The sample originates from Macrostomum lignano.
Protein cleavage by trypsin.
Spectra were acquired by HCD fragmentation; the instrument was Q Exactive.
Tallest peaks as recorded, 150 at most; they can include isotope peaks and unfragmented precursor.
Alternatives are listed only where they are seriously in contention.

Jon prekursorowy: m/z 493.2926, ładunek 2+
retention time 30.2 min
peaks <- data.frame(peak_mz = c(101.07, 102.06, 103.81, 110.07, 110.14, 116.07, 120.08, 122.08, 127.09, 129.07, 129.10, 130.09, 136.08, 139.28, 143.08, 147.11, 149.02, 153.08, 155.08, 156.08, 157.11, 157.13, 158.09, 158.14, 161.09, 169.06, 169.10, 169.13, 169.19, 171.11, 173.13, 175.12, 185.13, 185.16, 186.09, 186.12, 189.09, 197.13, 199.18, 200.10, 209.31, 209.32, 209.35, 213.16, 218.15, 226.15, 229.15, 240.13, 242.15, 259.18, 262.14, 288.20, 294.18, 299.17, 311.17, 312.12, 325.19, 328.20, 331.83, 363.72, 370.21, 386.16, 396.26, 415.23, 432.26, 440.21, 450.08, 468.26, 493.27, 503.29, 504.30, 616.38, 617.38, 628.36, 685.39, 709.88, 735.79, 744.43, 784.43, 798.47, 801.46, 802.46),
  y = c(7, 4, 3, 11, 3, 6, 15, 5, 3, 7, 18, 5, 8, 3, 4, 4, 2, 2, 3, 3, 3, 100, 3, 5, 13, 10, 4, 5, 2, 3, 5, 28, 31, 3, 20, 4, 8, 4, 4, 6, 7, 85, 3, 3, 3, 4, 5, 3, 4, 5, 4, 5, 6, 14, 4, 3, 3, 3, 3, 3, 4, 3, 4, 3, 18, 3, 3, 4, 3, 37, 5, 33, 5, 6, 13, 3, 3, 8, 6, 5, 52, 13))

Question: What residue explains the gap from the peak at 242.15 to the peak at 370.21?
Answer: For a gap of 128.06, the match is glutamine (Q), with residue mass 128.06.

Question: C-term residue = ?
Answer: Arginine, symbol R.

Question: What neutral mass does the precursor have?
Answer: Take the m/z, subtract 1.00728, multiply what remains by 2, and you get 984.571 Da.

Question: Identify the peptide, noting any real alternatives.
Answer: AIGQLAGSIR (almost certain, 99%)

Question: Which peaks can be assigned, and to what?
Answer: 175.12 -> y1+, 288.20 -> y2+, 432.26 -> y4+, 503.29 -> y5+, 616.38 -> y6+, 744.43 -> y7+, 801.46 -> y8+, 185.13 -> b2+, 242.15 -> b3+, 370.21 -> b4+, 157.11 -> y1-H2O+, 158.09 -> y1-NH3+, 415.23 -> y4-NH3+, 363.72 -> y7-H2O++, 784.43 -> y8-NH3+, 157.13 -> a2+, 129.07 -> internal AG, 171.11 -> internal IG, 186.09 -> internal GQ, 299.17 -> internal IGQ, 101.07 -> imm Q, 158.14 -> a2+ isotope, 504.30 -> y5+ isotope, 617.38 -> y6+ isotope, 802.46 -> y8+ isotope

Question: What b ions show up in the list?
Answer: b2, b3 and b4.

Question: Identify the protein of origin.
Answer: E1 ubiquitin-activating enzyme (A0A1I8ICF6), residues 900 to 909; the same sequence is also encoded elsewhere (other genes: 6).